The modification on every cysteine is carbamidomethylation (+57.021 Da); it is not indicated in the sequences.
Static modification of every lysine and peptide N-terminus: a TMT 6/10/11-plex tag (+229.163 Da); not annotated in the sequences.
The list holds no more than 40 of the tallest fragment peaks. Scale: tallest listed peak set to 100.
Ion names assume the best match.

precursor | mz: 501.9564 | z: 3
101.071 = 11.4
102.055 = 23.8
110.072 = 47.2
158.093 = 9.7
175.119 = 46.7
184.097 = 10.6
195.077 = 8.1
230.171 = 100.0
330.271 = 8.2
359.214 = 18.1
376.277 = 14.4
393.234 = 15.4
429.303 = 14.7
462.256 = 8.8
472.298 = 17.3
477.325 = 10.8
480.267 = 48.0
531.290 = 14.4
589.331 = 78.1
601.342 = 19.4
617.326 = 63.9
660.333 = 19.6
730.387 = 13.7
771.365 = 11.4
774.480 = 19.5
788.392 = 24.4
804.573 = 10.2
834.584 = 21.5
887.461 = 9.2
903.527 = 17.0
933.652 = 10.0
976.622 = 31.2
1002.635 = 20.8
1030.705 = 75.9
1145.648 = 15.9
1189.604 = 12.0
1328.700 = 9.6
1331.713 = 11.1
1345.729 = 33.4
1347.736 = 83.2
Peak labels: 175.119 y1, 774.480 y4, 903.527 y5, 1145.648 y7, 359.214 b1, 472.298 b2, 601.342 b3, 730.387 b4, 158.093 y1-NH3, 101.071 imm Q, 102.055 imm E, 230.171 tag ion
Best candidate: EIEENQKR (very strong, 99%)
Modifications: only the fixed ones; Precursor error: +1.0 ppm; Source protein: Structural maintenance of chromosomes protein 1A (SMC1A, Q14683); Protein's organism: Homo sapiens; Order taken from the database: N5-K7

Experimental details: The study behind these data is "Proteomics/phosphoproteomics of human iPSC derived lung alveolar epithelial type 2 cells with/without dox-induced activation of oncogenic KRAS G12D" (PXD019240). Source organism: Homo sapiens. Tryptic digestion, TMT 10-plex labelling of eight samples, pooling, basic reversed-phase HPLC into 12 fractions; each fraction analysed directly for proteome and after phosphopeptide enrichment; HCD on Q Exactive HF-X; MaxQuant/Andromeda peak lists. Sample conditions: strain: iPSC line with NKX2-1 GFP and SFTPC tdTomato reporters; material: iPSC-derived alveolar epithelial type 2 cells; genotype: doxycycline-inducible KRAS G12D in AAVS1; extract: whole proteome; tmt mix: doxycycline vs vehicle. Enzyme used for proteolysis: trypsin. The measurements were made on Q Exactive HF-X. Note that fragments of known charge are reported as if singly charged.